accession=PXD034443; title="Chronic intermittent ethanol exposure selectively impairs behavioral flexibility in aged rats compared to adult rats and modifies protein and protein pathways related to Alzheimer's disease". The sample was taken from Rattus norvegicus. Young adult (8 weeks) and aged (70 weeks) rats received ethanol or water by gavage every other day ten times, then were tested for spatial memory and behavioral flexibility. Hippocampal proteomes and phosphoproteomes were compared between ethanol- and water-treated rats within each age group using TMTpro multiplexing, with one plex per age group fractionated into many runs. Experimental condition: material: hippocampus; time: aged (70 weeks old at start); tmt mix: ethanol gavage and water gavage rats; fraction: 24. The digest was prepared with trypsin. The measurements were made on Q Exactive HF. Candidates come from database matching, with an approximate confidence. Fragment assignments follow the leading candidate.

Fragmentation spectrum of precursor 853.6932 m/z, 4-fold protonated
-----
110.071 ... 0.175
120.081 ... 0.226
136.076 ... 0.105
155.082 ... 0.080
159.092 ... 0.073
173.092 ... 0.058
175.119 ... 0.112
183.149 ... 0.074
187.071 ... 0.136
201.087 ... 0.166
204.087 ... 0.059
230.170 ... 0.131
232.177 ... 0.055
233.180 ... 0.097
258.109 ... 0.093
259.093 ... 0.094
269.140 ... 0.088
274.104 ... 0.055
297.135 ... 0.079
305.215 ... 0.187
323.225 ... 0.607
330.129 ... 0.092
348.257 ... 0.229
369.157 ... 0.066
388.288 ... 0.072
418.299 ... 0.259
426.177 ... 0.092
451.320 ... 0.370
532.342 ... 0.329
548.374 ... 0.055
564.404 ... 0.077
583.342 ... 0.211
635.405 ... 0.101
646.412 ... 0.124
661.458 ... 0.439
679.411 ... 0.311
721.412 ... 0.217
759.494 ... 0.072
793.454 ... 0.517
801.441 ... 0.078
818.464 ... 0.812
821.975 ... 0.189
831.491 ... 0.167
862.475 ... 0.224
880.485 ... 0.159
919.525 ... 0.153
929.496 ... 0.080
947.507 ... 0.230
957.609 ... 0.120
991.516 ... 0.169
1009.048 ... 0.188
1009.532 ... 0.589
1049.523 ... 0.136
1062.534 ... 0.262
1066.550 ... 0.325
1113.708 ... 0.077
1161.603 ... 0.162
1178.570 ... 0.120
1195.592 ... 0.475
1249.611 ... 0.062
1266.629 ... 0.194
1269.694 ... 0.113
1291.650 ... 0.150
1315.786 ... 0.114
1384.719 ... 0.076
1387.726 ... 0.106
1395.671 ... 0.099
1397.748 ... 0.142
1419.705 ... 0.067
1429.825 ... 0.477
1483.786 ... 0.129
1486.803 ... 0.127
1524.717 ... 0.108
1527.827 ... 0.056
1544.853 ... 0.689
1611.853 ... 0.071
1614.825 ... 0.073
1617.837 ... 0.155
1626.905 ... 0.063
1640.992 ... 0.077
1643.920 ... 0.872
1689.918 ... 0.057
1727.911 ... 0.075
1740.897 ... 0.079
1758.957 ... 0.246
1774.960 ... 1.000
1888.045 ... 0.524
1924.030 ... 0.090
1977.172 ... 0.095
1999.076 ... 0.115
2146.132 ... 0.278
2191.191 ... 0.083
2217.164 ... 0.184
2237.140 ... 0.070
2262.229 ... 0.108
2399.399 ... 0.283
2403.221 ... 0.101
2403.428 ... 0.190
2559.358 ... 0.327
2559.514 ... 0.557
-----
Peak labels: y1 (451.320) | y2 (564.404) | y3 (661.458) | y6 (957.609) | y7 (1113.708) | y8 (1315.786) | y9 (1429.825) | y10 (1544.853) | y11 (1643.920) | y12 (1774.960) | y13 (1888.045) | y14++ (1009.048) | y15 (2146.132) | y16 (2217.164) | y18 (2403.221) | b1 (418.299) | b2 (532.342) | b3 (679.411) | b4 (793.454) | b5 (880.485) | b6 (1009.532) | b7 (1066.550) | b8 (1195.592) | b9 (1266.629) | b10 (1395.671) | b11 (1524.717) | y10-NH3 (1527.827) | y11-NH3 (1626.905) | y14-H2O (1999.076) | b5-H2O (862.475) | b6-H2O (991.516) | b7-NH3 (1049.523) | b8-NH3 (1178.570) | b9-NH3 (1249.611) | EA-CO internal (173.092) | EG internal (187.071) | EA internal (201.087) | GEA internal (258.109) | EE internal (259.093) | SEG internal (274.104) | EAE internal (330.129) | Imm-F (120.081) | Imm-W (159.092) | cleaved tag (305.215)
Proposed peptides:
* [+304.2071]-LNFNSEGEAEELMVDNW[+15.9949]RPAQPLK[+304.2071] 0.90
* [+304.2071]-LNFNSEGEAEELM[+15.9949]VDNWRPAQPLK[+304.2071] 0.05
Same sequence; the site is what is uncertain.
Mods: a TMTpro tag on the N-terminus, oxidation on W17 and a TMTpro tag on K24; Formula: C138[13C]14H237N35[15N]4O47S; Intensity explained: 56%; Cleavages seen: 21 of 23; Protein: Carbonic anhydrase 2 (Ca2, P27139); Protein positions: 228-251; Species: Rattus norvegicus; Measured neutral mass: 3410.744 Da; Residues whose order the peaks leave open: P19-Q21